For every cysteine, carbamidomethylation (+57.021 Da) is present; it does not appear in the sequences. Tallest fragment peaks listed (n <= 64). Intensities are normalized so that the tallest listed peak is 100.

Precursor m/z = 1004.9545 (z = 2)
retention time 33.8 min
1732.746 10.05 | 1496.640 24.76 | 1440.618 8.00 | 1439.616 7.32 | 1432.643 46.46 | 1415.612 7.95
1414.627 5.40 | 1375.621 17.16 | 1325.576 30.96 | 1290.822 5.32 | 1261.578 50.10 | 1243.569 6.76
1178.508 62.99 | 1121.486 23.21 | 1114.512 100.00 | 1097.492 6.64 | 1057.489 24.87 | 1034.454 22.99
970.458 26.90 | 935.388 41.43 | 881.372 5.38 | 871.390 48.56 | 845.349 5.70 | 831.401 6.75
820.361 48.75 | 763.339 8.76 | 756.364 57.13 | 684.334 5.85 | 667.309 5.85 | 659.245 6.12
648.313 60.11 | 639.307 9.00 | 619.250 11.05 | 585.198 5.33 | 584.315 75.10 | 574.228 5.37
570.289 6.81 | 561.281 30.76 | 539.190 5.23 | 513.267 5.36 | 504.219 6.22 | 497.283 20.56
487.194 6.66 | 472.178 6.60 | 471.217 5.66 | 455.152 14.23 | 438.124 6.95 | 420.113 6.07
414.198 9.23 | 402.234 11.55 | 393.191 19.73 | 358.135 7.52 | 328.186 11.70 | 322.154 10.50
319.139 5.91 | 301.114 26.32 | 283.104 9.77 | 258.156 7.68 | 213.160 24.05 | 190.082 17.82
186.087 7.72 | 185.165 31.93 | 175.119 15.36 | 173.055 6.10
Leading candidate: LVDGQGNFGSVDGDSPAAM(+15.99)R
ID confidence: confident, 99%
Elemental formula: C82H129N25O32S
Share of listed intensity explained: 85%
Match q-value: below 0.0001
Measured neutral mass: 2007.894 Da
Order not shown by the fragments: L1-V2, G4-Q5, P16-A17
Labelled peaks:
1732.746 10.05 (y18-CH4SO) | 1496.640 24.76 (y15) | 1440.618 8.00 (y14 M+1) | 1439.616 7.32 (y14) | 1432.643 46.46 (y15-CH4SO) | 1415.612 7.95 (none)
1414.627 5.40 (none) | 1375.621 17.16 (y14-CH4SO) | 1325.576 30.96 (y13) | 1290.822 5.32 (none) | 1261.578 50.10 (y13-CH4SO) | 1243.569 6.76 (none)
1178.508 62.99 (y12) | 1121.486 23.21 (y11) | 1114.512 100.00 (y12-CH4SO) | 1097.492 6.64 (none) | 1057.489 24.87 (b11-NH3) | 1034.454 22.99 (y10)
970.458 26.90 (y10-CH4SO) | 935.388 41.43 (y9) | 881.372 5.38 (none) | 871.390 48.56 (b9-NH3) | 845.349 5.70 (none) | 831.401 6.75 (b8)
820.361 48.75 (y8) | 763.339 8.76 (y7) | 756.364 57.13 (y8-CH4SO) | 684.334 5.85 (b7) | 667.309 5.85 (b7-NH3) | 659.245 6.12 (none)
648.313 60.11 (y6) | 639.307 9.00 (none) | 619.250 11.05 (none) | 585.198 5.33 (none) | 584.315 75.10 (y6-CH4SO) | 574.228 5.37 (none)
570.289 6.81 (b6) | 561.281 30.76 (y5) | 539.190 5.23 (none) | 513.267 5.36 (b5) | 504.219 6.22 (none) | 497.283 20.56 (y5-CH4SO)
487.194 6.66 (none) | 472.178 6.60 (none) | 471.217 5.66 (none) | 455.152 14.23 (none) | 438.124 6.95 (none) | 420.113 6.07 (none)
414.198 9.23 (none) | 402.234 11.55 (none) | 393.191 19.73 (y3) | 358.135 7.52 (internal DGQG) | 328.186 11.70 (b3) | 322.154 10.50 (y2)
319.139 5.91 (internal GNF) | 301.114 26.32 (internal DGQ) | 283.104 9.77 (none) | 258.156 7.68 (y2-CH4SO) | 213.160 24.05 (b2) | 190.082 17.82 (none)
186.087 7.72 (internal GQ) | 185.165 31.93 (a2) | 175.119 15.36 (y1) | 173.055 6.10 (internal DG)

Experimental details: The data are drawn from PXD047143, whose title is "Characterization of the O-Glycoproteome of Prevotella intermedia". Organism: Prevotella intermedia ATCC 25611 = DSM 20706. Proteins were subjected to digestion with trypsin. The mass spectrometer used for acquisition was Orbitrap Fusion Lumos.